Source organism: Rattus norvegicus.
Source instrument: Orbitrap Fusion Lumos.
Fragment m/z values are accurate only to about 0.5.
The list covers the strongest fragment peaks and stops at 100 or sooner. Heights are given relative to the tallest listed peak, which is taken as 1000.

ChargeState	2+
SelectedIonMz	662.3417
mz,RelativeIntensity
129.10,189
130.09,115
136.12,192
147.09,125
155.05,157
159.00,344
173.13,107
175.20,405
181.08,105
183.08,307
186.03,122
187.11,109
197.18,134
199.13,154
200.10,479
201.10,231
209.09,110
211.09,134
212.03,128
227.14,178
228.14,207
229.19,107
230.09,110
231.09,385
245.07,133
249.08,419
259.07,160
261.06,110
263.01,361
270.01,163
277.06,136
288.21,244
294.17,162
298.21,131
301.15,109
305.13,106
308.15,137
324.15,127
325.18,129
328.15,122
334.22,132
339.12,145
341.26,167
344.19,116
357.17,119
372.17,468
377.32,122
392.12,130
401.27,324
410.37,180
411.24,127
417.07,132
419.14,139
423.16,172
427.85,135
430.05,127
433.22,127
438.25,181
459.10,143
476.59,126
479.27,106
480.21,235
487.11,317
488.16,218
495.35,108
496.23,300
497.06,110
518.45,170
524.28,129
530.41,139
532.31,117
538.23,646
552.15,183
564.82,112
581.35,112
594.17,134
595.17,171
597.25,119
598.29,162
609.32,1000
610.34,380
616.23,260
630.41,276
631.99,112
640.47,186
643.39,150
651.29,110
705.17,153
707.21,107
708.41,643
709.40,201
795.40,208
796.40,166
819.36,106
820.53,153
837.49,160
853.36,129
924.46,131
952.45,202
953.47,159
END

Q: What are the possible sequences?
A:
1) (-nh3)-QLM(ox)DEVAHLLR, probability 99%

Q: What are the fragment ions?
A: {"y(1)": 175.20, "y(2)": 288.21, "y(3)": 401.27, "y(4)": 538.23, "y(5)": 609.32, "y(6)": 708.41, "y(7)": 837.49, "y(8)": 952.45, "b(3)": 372.17, "b(4)": 487.11, "b(5)": 616.23, "a(2)": 197.18, "a(3)": 344.19, "y(5) isotope": 610.34, "y(6) isotope": 709.40}